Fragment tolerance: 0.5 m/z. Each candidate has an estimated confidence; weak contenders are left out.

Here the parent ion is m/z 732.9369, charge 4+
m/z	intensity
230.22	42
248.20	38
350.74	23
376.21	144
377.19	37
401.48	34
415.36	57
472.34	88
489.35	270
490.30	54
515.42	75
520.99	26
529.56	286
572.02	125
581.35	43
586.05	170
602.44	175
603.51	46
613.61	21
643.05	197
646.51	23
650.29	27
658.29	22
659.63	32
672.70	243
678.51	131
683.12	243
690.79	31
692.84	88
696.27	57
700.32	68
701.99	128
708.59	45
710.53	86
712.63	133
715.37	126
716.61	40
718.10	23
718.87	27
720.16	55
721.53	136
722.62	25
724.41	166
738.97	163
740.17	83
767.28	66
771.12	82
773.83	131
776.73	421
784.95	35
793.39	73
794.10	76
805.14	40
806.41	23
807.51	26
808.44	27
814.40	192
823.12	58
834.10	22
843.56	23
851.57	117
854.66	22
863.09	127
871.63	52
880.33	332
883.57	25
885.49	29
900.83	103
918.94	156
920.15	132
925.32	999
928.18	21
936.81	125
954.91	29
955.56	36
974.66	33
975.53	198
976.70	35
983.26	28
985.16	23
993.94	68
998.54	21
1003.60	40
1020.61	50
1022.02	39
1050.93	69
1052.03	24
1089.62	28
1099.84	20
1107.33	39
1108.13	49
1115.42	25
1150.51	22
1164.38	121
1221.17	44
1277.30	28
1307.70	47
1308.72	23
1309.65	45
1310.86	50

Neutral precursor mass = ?
2927.718 Da, i.e. (m/z − 1.00728) × 4.

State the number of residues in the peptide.
Its length is 19 residues.

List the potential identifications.
(+229.16)-LK(+229.16)ENNINVSDRLAC(+57.02)QLILK(+229.16) (prob. 0.99)

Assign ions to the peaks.
376.21 y1
377.19 y1 isotope
472.34 b4++ or y2-NH3
489.35 y2
490.30 y2 isotope
529.56 b5++
586.05 b6++
602.44 y3
603.51 y3 isotope
643.05 b7++ or b13+++
672.70 y9++
692.84 b8++
715.37 y4
738.97 b15+++
773.83 y11++
776.73 b16+++
793.39 b10++
823.12 y12++
843.56 y5
880.33 y13++
918.94 b12-H2O++
936.81 y14++
1003.60 y6
1164.38 b16++
1277.30 b18++

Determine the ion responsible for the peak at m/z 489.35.
m/z: 489.35 | Ion: y2 | Description: the last 2 residues (LK), charge 1+